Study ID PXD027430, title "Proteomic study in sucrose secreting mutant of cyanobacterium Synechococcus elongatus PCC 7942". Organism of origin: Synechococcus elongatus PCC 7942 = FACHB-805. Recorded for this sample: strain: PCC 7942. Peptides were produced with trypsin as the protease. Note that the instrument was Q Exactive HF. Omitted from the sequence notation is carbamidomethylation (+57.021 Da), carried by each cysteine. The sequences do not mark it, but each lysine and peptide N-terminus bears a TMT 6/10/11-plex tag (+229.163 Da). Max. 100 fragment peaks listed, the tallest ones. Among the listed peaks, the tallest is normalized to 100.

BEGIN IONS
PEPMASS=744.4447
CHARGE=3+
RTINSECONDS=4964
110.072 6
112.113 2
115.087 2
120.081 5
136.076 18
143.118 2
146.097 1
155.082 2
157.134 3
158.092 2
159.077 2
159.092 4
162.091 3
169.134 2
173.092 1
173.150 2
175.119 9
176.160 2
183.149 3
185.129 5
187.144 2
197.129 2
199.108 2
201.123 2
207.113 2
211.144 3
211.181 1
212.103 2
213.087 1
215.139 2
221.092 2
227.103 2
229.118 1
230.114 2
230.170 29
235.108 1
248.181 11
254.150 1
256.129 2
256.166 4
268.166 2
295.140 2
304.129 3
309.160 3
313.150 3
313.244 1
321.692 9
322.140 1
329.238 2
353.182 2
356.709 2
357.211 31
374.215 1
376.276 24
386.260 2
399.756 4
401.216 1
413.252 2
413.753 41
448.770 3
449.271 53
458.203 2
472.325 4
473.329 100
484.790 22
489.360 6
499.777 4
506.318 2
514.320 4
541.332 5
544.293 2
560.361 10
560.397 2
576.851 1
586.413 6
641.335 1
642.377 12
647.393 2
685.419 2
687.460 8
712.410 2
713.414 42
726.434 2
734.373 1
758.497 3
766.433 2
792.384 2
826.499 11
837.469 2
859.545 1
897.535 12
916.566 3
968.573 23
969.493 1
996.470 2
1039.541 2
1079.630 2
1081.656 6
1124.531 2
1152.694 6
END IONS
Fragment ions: 376.276 (y1 +K), 473.329 (y2 +P), 586.413 (y3 +I), 687.460 (y4 +T), 758.497 (y5 +A), 859.545 (y6 +T), 916.566 (y7 +G), 1079.630 (y8 +Y), 329.238 (b1 +V), 386.260 (b2 +G), 514.320 (b4 +GA), 642.377 (b5 +Q), 713.414 (b6 +A), 826.499 (b7 +I), 897.535 (b8 +A), 968.573 (b9 +A), 1081.656 (b10 +L), 1152.694 (b11 +A), 685.419 (a6), 155.082 (int. TA-H2O), 157.134 (int. AI-CO), 159.077 (int. GT), 173.092 (int. TA), 183.149 (int. IP-CO), 185.129 (int. AI), 187.144 (int. TI-CO), 197.129 (int. TI-H2O), 207.113 (int. AY-CO), 211.144 (int. IP), 212.103 (int. GTA-H2O), 215.139 (int. TI), 221.092 (int. YG), 230.114 (int. GTA), 235.108 (int. AY), 256.166 (int. AIA), 304.129 (int. YGT-H2O), 322.140 (int. YGT), 136.076 (immonium Y), 230.170 (intact tag)
Best candidate: VGGAQAIAALAYGTATIPK
Assignment confidence: near certain, 99%
Molecular formula: C96[13C]8H173N23[15N]2O28
Error: +1.4 ppm
Matched intensity: 54%
Bonds covered: 17 of 18
From protein: Histidinol dehydrogenase (hisD, Q5MZ26)